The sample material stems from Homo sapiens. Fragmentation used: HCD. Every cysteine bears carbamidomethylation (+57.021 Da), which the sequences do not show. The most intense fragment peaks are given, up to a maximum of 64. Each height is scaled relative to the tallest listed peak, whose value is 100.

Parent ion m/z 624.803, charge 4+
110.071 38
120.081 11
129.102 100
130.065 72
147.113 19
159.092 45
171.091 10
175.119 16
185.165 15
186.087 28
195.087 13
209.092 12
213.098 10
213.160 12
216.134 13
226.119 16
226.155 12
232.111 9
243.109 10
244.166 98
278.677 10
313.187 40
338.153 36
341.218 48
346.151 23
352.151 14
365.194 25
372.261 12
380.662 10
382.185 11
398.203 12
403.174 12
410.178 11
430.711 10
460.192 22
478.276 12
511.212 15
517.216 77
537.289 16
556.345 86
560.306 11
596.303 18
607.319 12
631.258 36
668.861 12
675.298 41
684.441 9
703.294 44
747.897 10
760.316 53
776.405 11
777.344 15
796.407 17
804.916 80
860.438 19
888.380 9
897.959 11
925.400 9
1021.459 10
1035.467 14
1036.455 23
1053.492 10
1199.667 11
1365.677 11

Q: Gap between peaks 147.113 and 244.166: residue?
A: The step is 97.053; proline (P) has residue mass 97.053 and matches it.

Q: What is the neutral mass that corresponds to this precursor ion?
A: Computed: 2495.183 Da. Method: (m/z − 1.00728) × 4.

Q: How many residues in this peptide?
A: 24 residues long.

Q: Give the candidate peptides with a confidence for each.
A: (pyro)-QPHGGGWGQGGGTHSQWNKPSKPK (prob. 99%)

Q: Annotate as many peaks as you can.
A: y1 (147.11); y2 (244.17); y3 (372.26); y5 (556.35); y5^2 (278.68); y6 (684.44); y11^2 (668.86); y13^2 (747.90); y14^2 (776.41); y15^2 (804.92); b2 (209.09); b3 (346.15); b4 (403.17); b5 (460.19); b6 (517.22); b7 (703.29); b7^2 (352.15); b8 (760.32); b8^2 (380.66); b9 (888.38); y1-H2O (129.10); y2-H2O (226.16); y15-NH3^2 (796.41); y16-NH3^2 (860.44); a7 (675.30); int GQ (186.09); int HG (195.09); int SK (216.13); int GQG (243.11); int KPS (313.19); imm(H) (110.07); imm(W) (159.09)

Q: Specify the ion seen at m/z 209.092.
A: The peak at m/z 209.092 is assigned to b2, which represents the first 2 residues (QP), charge 1+.

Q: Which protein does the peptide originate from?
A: Major prion protein (PRNP, P04156), residues 83 to 106.